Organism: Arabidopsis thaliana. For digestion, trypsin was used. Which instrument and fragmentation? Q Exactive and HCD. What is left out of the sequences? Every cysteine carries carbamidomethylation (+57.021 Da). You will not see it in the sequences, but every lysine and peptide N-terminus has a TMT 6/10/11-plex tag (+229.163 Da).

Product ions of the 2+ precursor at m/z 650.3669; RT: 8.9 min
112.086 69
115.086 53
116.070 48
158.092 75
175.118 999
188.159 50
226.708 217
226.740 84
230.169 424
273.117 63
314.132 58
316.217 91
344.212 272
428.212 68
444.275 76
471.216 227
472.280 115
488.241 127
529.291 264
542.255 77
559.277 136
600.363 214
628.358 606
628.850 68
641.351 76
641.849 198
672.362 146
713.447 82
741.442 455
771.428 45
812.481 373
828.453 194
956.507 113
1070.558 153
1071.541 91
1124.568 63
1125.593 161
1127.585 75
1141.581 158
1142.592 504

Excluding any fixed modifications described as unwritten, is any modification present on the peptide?
No.

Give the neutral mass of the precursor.
1298.719 Da, the result of (m/z minus 1.00728) times 2.

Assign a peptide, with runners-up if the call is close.
NQGVIAPTDR (90%)

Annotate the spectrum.
175.118 y1, 488.241 y4, 559.277 y5, 672.362 y6, 771.428 y7, 828.453 y8, 956.507 y9, 344.212 b1, 529.291 b3, 628.358 b4, 741.442 b5, 812.481 b6, 1125.593 b9, 158.092 y1-NH3, 273.117 y2-NH3, 471.216 y4-NH3, 542.255 y5-NH3, 316.217 a1, 444.275 a2, 600.363 a4, 713.447 a5, 641.351 precursor-H2O 2+, 641.849 precursor-NH3 2+, 314.132 internal PTD, 112.086 immonium R-NH3, 230.169 cleaved tag

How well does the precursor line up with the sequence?
Calculated m/z: 650.3646; error: +3.6 ppm.